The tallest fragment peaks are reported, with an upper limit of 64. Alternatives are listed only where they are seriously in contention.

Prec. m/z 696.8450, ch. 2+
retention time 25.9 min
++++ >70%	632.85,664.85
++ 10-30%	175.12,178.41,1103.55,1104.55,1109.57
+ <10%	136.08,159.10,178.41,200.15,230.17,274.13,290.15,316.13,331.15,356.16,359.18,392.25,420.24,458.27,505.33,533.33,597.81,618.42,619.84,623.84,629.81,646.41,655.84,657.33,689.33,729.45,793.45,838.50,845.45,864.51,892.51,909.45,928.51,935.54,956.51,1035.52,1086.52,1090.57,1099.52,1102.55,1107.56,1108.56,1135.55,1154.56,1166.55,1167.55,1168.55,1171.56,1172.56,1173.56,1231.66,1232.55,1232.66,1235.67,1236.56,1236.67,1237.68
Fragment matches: 175.12 [y1], 290.15 [y2], 420.24 [b1], 533.33 [b2], 646.41 [b3], 793.45 [b4], 956.51 [b5], 1103.55 [b6], 909.45 [y7-CH4SO], 729.45 [b4-CH4SO], 892.51 [b5-CH4SO], 392.25 [a1], 505.33 [a2], 618.42 [a3], 928.51 [a5], 664.85 [precursor-CH4SO²⁺], 136.08 [Imm-Y], 1104.55 [b6 iso1]
Ranking:
- (tmtpro)-DILM(ox)YM(ox)DR (strong, 90%)
Modified residues: a TMTpro tag on the N-terminus, oxidation on M4 and oxidation on M6; Theoretical neutral mass: 1391.6750 Da; Bonds covered: 7 of 7; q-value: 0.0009; Source protein: Cullin-3 (CUL3, Q13618); Location: 121-128; Organism: Homo sapiens; Precursor neutral mass: 1391.675 Da

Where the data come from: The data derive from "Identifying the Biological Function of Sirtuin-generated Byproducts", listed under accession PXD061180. The sample was sourced from Homo sapiens. The sample: strain: HCT116; material: cell lysate; extract: soluble fraction after 48-58 °C heat gradient; multiplexed treatments: water control, O-acetyl-ADP-ribose, ADP-ribose, nicotinamide, NAD, AMP (1 mM each). Protease: trypsin. The instrument was Orbitrap Fusion Lumos, and the fragmentation method was HCD.